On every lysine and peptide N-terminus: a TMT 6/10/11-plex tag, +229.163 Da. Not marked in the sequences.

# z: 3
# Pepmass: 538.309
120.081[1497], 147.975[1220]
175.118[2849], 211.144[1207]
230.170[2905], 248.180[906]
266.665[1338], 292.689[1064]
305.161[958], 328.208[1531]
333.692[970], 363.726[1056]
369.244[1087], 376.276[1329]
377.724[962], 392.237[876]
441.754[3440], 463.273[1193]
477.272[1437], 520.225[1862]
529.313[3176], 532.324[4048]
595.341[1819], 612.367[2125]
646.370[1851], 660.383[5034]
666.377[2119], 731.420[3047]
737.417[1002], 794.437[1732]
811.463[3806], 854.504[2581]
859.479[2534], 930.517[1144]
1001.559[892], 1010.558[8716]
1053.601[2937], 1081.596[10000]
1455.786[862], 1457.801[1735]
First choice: RPEAAGAAGAPLFR, probability 99%
Molecular formula: C69[13C]4H118N21[15N]O19
Bonds covered: 10 of 13
Protein match: NHS like 1 (NHSL1, A0A8I3N920)
Protein positions: 15-28
Observed mass: 1611.905 Da
Identified fragments: 175.118 (y_1); 532.324 (y_4); 266.665 (y_4^2+); 660.383 (y_6); 731.420 (y_7); 859.479 (y_9); 930.517 (y_10); 1001.559 (y_11); 612.367 (b_3); 377.724 (b_5^2+); 811.463 (b_6); 441.754 (b_7^2+); 477.272 (b_8^2+); 1010.558 (b_9); 1081.596 (b_10); 646.370 (b_12^2+); 305.161 (y_2-NH3); 595.341 (b_3-NH3); 666.377 (b_4-NH3); 333.692 (b_4-NH3^2+); 737.417 (b_5-NH3); 794.437 (b_6-NH3); 1053.601 (a_10); 211.144 (int(PL)); 120.081 (imm F); 230.170 (intact tag)

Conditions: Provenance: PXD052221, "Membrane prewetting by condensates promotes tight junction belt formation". organism=Canis lupus familiaris. Digestion enzyme: trypsin. These spectra were measured on Orbitrap Fusion Lumos.